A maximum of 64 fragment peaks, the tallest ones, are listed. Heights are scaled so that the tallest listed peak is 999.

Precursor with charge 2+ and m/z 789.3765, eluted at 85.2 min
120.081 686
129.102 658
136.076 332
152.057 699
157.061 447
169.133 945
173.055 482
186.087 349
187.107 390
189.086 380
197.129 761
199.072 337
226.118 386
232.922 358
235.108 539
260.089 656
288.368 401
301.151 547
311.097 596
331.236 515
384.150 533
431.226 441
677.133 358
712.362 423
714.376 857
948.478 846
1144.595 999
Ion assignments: y11 at 1144.595; y7 at 714.376; y9 at 948.478; imm. F at 120.081; b3 at 260.089; GDK internal at 301.151; PNGD internal at 384.150; y3 at 331.236; b2 at 173.055; SPVF internal at 431.226
Possible peptides: {"GDSSSPVFSPNGDKLA": "90%"}
Theoretical neutral mass: 1576.7369 Da; Mass error: +1.0 ppm; Matched intensity: 44%; Backbone bonds with an ion: 6 of 15; Specificity: one end was not made by the enzyme

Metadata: Recorded for this sample: strain: CEA10; material: resting conidia. Proteins were cut into peptides with trypsin. Mass spectrometer: Q Exactive.